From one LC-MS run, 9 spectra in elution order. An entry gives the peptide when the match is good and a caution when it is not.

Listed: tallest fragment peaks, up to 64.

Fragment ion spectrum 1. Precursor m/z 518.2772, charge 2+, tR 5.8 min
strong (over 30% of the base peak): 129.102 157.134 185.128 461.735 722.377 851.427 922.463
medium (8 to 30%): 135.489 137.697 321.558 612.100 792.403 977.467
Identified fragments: 129.102 y1-H2O, 157.134 a2, 185.128 b2, 461.735 y8²⁺, 722.377 y6, 851.427 y7, 922.463 y8
Suggested sequence: IAENGEKFK (90%)
Monoisotopic mass: 1034.5397 Da | Mass error: +0.2 ppm | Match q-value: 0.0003 | Taxon: Eubacterium maltosivorans | Precursor neutral mass: 1034.540 Da | Order taken from the database: N4-K9

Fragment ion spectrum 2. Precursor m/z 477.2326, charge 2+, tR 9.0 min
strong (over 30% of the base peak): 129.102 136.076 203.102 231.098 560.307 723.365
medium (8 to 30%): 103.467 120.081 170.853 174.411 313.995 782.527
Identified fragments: 129.102 y1-H2O, 136.076 immonium Y, 203.102 a2, 231.098 b2, 560.307 y5, 723.365 y6
Suggested sequence: TEYGIENK (90%)
Monoisotopic mass: 952.4502 Da | Mass error: +0.5 ppm | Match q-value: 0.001 | Taxon: Eubacterium maltosivorans | Precursor neutral mass: 952.451 Da | Order taken from the database: T1-E2, G4-K8

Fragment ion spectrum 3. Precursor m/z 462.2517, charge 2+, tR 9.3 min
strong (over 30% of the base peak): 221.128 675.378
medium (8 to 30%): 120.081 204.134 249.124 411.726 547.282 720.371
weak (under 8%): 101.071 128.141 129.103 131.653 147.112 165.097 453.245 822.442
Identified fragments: 120.081 immonium F, 129.103 y1-H2O, 147.112 y1, 204.134 y2, 221.128 a2, 249.124 b2, 411.726 y7²⁺, 453.245 precursor-H2O²⁺, 675.378 y6, 720.371 b6, 822.442 y7
Suggested sequence: TFSIRDGK (98%)
Monoisotopic mass: 922.4872 Da | Mass error: +1.7 ppm | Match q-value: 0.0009 | Taxon: Eubacterium maltosivorans | Precursor neutral mass: 922.489 Da | Order taken from the database: S3-D6

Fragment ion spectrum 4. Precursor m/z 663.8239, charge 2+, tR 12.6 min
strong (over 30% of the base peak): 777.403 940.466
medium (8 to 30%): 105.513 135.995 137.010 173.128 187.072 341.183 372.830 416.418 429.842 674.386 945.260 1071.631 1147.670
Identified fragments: 187.072 b2, 777.403 y7, 940.466 y8
Suggested sequence: GETVYTTEEAVK (90%)
Monoisotopic mass: 1325.6351 Da | Mass error: -1.4 ppm | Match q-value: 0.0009 | Taxon: Eubacterium maltosivorans | Precursor neutral mass: 1325.633 Da | Order taken from the database: G1-E2, T3-V4, T6-K12

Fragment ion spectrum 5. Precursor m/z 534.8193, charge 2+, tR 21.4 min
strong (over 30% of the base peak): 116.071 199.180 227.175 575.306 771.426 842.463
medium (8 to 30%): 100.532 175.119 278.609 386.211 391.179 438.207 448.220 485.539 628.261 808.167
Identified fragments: 199.180 a2, 227.175 b2, 386.211 y7²⁺, 391.179 y3, 575.306 y5, 771.426 y7, 842.463 y8
Suggested sequence: LLAPVAIDEK (90%)
Monoisotopic mass: 1067.6227 Da | Mass error: +1.3 ppm | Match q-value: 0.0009 | Taxon: Eubacterium maltosivorans | Precursor neutral mass: 1067.624 Da | Order taken from the database: P4-V5, A6-I7, D8-K10

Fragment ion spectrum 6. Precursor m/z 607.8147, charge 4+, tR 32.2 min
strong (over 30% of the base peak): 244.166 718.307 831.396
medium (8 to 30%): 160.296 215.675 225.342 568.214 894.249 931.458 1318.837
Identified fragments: 244.166 y2, 718.307 b6, 831.396 b7
Suggested sequence: ERYPGDLVLVDLDAEERVDPK (60%) / none of these (40%)
Precursor neutral mass: 2427.230 Da

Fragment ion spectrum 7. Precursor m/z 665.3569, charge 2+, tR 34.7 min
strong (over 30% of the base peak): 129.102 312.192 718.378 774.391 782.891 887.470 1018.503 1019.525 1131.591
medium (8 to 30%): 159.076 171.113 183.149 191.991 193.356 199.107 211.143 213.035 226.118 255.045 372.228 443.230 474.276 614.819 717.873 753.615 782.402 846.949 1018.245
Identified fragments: 171.113 a2, 183.149 int. PI-CO, 199.107 b2, 211.143 int. PI, 312.192 b3, 443.230 b4, 474.276 y3, 614.819 y10²⁺, 774.391 y6, 887.470 y7, 1018.503 y8, 1131.591 y9
Suggested sequence: TPIMLNADLWR (90%)
Monoisotopic mass: 1328.6911 Da | Mass error: +6.1 ppm | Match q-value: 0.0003 | Taxon: Eubacterium maltosivorans | Precursor neutral mass: 1328.699 Da | Order taken from the database: N6-D8, L9-R11

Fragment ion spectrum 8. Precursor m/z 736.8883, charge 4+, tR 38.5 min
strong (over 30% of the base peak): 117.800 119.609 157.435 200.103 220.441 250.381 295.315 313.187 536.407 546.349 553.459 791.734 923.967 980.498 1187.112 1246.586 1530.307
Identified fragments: 200.103 b2, 313.187 b3, 923.967 y17²⁺, 980.498 y18²⁺
Suggested sequence: AQIIFPSDIIEVDYDHVTLGGDKGITK (60%) / none of these (40%)
Precursor neutral mass: 2943.524 Da

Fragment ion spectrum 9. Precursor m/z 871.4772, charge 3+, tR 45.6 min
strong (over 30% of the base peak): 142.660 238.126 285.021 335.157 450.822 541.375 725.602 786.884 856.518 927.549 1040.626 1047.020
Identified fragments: 541.375 y5, 786.884 b15²⁺, 856.518 y8, 927.549 y9, 1040.626 y10
Suggested sequence: KDSPLIVGLGEGENYIASDIPAILK (60%) / none of these (40%)
Precursor neutral mass: 2611.410 Da

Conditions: Organism(s): Eubacterium maltosivorans. Eubacterium maltosivorans, a human gut bacterium, was grown on different quaternary amines (carnitine, choline, betaine) and a further condition to identify proteins such as trimethylamine methyltransferases and bacterial microcompartment proteins involved in their degradation. Each condition was done in two biological replicates and analysed by shotgun proteomics. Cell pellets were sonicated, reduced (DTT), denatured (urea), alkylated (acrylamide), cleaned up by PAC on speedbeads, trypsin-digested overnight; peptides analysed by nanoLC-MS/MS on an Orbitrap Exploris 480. Sample details: material: cells; medium: basal medium with 2.5 g/L peptone and 2.5 g/L yeast extract; treatment: carnitine; dose: 20 mM; time: late exponential phase. The enzyme used for digestion was trypsin. Acquisition: HCD on Orbitrap Exploris 480.